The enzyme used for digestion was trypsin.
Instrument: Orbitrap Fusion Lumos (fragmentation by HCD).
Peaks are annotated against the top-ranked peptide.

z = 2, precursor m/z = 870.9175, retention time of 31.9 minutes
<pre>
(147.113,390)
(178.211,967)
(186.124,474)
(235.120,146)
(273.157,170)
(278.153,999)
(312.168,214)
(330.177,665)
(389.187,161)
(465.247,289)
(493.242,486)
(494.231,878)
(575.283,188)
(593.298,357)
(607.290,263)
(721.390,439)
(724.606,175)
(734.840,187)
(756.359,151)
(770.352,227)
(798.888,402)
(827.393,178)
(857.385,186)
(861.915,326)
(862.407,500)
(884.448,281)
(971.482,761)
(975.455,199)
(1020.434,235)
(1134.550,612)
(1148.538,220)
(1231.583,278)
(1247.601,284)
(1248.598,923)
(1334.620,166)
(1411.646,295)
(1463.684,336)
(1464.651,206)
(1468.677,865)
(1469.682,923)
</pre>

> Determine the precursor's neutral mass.
With 1.00728 as the proton mass, (m/z − 1.00728) × 2 = 1739.820 Da.

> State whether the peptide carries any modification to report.
No reportable modification.

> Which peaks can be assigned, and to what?
ion	m/z
y1	147.113
int GK	186.124
b3	273.157
y2	278.153
b4-H2O	312.168
b4	330.177
y3-H2O	389.187
a5	465.247
b5	493.242
y4	494.231
y5-H2O	575.283
y5	593.298
b6	607.290
y6	721.390
y12(2+)	734.840
b7	770.352
y13(2+)	798.888
y14(2+)	827.393
b8	857.385
precursor-H2O(2+)	861.915
precursor-NH3(2+)	862.407
y7	884.448
y8	971.482
b9	1020.434
y9	1134.550
b10	1148.538
y10-NH3	1231.583
b11	1247.601
y10	1248.598
b12	1334.620
y11	1411.646
b13	1463.684
y12	1468.677
y12 13C	1469.682

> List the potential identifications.
SGKGYNYSYKVSEMK (prob. 0.99)

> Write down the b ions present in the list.
b3, b4, b5, b6, b7, b8, b9, b10, b11, b12 and b13.

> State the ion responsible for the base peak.
At m/z 278.153: y2, corresponding to the last 2 residues (MK), charge 1+.

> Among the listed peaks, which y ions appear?
y1, y2, y4, y5, y6, y7, y8, y9, y10, y11, y12, y13 and y14.